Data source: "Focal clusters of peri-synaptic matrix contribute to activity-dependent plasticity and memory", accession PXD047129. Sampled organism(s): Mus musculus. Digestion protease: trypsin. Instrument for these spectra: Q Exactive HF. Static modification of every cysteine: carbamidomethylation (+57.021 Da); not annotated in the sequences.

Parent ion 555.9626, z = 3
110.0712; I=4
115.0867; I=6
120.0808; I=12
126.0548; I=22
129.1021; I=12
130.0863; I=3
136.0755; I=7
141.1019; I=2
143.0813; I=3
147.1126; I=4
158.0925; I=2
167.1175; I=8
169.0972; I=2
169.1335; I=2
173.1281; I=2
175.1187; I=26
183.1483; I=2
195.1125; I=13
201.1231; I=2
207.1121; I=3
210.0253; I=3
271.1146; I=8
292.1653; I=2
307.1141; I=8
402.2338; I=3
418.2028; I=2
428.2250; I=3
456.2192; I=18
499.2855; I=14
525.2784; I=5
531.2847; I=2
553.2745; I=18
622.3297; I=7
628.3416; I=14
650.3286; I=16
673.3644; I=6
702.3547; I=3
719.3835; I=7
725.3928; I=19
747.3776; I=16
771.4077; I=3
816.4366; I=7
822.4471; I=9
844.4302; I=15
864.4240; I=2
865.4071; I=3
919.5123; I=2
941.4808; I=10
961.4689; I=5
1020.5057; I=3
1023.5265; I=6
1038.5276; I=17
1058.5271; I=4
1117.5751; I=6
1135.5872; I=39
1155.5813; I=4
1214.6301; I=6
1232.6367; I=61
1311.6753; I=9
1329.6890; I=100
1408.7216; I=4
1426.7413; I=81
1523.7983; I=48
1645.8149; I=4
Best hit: AAPPPPPPPPPPLGADR plus a sodium ion in place of a proton (+21.982 Da), site not determined
P(correct): 90%
Protein match: Serine/threonine-protein phosphatase 2B catalytic subunit beta isoform (Ppp3cb, P48453); Protein positions: 9-25; Taxon: Mus musculus; Measured neutral mass: 1664.866 Da
Peak assignments: {"y1+": 175.1187, "y5+": 553.2745, "y6+": 650.3286, "y7+": 747.3776, "y8+": 844.4302, "y9+": 941.4808, "y10+": 1038.5276, "y11+": 1135.5872, "y12+": 1232.6367, "y13+": 1329.6890, "y14+": 1426.7413, "y15+": 1523.7983, "b2+": 143.0813, "b6+": 531.2847, "b7+": 628.3416, "b8+": 725.3928, "b9+": 822.4471, "b10+": 919.5123, "y1-NH3+": 158.0925, "y10-H2O+": 1020.5057, "y11-H2O+": 1117.5751, "y12-H2O+": 1214.6301, "y13-H2O+": 1311.6753, "y14-H2O+": 1408.7216, "a2+": 115.0867, "internal AP-CO": 141.1019, "internal PP-CO": 167.1175, "internal AP": 169.0972, "internal PP": 195.1125, "internal PPP": 292.1653}